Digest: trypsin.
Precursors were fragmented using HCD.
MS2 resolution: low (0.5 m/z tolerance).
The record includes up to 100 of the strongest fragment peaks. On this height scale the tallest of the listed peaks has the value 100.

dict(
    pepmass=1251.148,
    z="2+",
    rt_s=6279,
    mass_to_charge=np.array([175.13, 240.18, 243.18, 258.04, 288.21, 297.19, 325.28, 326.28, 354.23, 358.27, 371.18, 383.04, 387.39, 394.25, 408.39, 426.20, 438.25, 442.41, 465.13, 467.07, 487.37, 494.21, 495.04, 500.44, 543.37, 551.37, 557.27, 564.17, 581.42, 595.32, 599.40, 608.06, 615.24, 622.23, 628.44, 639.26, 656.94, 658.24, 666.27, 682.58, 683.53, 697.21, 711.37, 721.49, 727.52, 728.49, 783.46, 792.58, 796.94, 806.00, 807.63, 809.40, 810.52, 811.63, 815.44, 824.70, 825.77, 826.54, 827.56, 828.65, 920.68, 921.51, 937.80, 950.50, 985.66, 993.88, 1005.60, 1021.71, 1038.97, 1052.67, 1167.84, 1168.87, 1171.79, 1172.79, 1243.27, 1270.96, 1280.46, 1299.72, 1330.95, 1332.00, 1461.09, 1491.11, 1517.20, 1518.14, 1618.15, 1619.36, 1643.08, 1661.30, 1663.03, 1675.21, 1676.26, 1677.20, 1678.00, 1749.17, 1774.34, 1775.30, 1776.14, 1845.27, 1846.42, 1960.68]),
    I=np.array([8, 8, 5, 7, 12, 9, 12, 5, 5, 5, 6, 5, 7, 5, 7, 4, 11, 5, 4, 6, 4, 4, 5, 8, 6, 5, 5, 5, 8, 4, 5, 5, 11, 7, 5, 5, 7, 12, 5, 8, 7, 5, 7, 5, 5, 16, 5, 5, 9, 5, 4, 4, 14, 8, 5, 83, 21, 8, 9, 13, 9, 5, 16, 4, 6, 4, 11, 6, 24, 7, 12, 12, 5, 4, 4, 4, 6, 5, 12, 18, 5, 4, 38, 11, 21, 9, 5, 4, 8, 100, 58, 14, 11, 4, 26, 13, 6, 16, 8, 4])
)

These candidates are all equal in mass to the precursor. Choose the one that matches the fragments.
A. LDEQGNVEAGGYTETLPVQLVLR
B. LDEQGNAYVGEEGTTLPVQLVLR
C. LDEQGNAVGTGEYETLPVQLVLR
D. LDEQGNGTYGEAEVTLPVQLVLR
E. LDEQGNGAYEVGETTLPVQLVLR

Answer: C (LDEQGNAVGTGEYETLPVQLVLR). In terms of matched b and y ions, the counts are 17 for A, 17 for B, 26 for C, 16 for D and 15 for E.

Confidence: very high, 99%
Fragment ions: 288.21 y2 | 387.39 y3 | 500.44 y4 | 727.52 y6 | 824.70 y7 | 937.80 y8 | 1038.97 y9 | 1167.84 y10 | 1330.95 y11 | 666.27 y11++ | 1517.20 y13 | 1618.15 y14 | 1675.21 y15 | 1774.34 y16 | 1845.27 y17 | 358.27 b3 | 543.37 b5 | 728.49 b7 | 827.56 b8 | 985.66 b10 | 1171.79 b12 | 920.68 y8-NH3 | 810.52 b8-NH3 | 811.63 b8-NH3 iso1 | 825.77 y7 iso1 | 921.51 y8-NH3 iso1 | 1172.79 b12 iso1 | 1518.14 y13 iso1 | 1676.26 y15 iso1 | 1775.30 y16 iso1 | 1846.42 y17 iso1